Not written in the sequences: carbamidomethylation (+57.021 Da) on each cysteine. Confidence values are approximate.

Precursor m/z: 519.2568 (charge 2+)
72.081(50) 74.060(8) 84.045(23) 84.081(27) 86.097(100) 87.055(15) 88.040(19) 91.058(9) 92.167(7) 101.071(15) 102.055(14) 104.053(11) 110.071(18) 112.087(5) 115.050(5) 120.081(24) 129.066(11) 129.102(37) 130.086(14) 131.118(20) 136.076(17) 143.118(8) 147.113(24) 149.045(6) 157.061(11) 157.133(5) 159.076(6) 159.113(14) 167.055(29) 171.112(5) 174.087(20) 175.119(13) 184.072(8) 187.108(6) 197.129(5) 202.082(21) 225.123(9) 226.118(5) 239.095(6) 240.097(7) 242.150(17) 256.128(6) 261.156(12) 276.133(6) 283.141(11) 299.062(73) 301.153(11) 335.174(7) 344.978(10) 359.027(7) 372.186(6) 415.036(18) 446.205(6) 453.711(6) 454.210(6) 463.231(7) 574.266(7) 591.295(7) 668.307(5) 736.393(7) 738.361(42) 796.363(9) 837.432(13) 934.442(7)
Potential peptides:
  LQQFMENK (prob. 0.98)
Modified residues: none
Mass error: -2.0 ppm
Backbone bonds with an ion: 4 of 7
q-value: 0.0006
Protein: Microtubule-actin cross-linking factor 1, isoforms 1/2/3/4 (Macf1, Q9QXZ0)
Location: 4195-4202
Taxon: Mus musculus
Stretches of unproven order: L1-Q2, F4-E6
Peak annotations:
86.097,imm. L/I
129.102,y1-18
84.081,imm. K-17
147.113,y1
120.081,imm. F
84.045,imm. E-18
242.150,b2
87.055,imm. N
101.071,imm. Q
102.055,imm. E
130.086,y1-17
261.156,y2
104.053,imm. M
225.123,b2-17
796.363,y6
454.210,y7-17^2
372.186,y3-18
453.711,y7-18^2
668.307,y5

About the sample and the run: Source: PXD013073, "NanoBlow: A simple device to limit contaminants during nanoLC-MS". Species of origin: Mus musculus. Whole mouse brain lysed in SDC, reduced/alkylated, trypsin digested, HLB-SPE cleanup; Easy-nLC 1000 with 7 cm C18-AQ column, 12 or 120 min gradients, Q Exactive positive mode, top-15 DDA HCD. Sample details: material: brain tryptic digest; dose: 100 ng peptide injected. Enzyme: trypsin. MS/MS on Q Exactive, fragmentation by HCD.